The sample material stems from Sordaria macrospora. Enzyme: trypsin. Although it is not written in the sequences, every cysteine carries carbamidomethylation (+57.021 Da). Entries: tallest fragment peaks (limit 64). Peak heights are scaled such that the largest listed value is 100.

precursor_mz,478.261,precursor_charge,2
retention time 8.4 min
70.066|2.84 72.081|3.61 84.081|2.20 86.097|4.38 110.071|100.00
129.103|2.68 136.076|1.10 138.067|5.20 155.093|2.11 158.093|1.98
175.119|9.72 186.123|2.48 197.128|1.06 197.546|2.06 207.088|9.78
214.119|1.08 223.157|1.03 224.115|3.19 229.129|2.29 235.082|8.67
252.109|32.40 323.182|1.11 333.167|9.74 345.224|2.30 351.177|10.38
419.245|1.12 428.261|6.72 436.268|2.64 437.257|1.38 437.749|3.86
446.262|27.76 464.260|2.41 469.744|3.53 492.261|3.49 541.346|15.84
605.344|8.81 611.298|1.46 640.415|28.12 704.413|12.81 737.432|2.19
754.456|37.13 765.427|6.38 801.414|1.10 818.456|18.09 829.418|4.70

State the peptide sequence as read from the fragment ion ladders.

Precursor m/z 478.261, charge 2+, neutral mass 954.507 Da.

y ions in order from the C-terminus, measured from water plus a proton (19.018):
y1 175.119: +156.101 = R
y3 345.224: +170.105 = a mass that would fit A + V, or G + L/I
y4 492.261: +147.037 = M(+15.99)
y5 605.344: +113.083 = L/I
y6 704.413: +99.069 = V
y7 818.456: +114.043 = N
The whole peptide (MH+) lies 137.06 above the last y ion, matching H

b ladder as read from the N-terminus, with a proton (1.007) as the base:
b2 252.109: +251.102 = a mass that would fit H + N
b3 351.177: +99.068 = V
b4 464.260: +113.083 = L/I
b5 611.298: +147.038 = M(+15.99)
From the end of the b ladder to the whole peptide (MH+, less water): 326.21 = a stretch of undetermined residues

Sequence with mass gaps: HNVLM(ox)(170.105 Da)R. Mass does not tell L from I, so L stands for either.

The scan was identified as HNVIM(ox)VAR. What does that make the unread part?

170.105 = VA (calculated 170.106)
Peptide mass: 954.507 Da (calculated).

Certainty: 0.99
Annotation: immonium H = 110.071, y7-CH4SO = 754.456, b2 = 252.109, y6-CH4SO = 640.415, precursor-CH4SO++ = 446.262, y7 = 818.456, y5-CH4SO = 541.346, y6 = 704.413, b3 = 351.177, b3-H2O = 333.167, y1 = 175.119, y5 = 605.344, b2-NH3 = 235.082, y4-CH4SO = 428.261, immonium L/I = 86.097, immonium V = 72.081, precursor-NH3++ = 469.744, y4 = 492.261, a2 = 224.115, a4 = 436.268, NV-CO internal = 186.123, b4 = 464.260, y3 = 345.224, y2-NH3 = 229.129, y1-NH3 = 158.093, b5 = 611.298, a3 = 323.182, NV internal = 214.119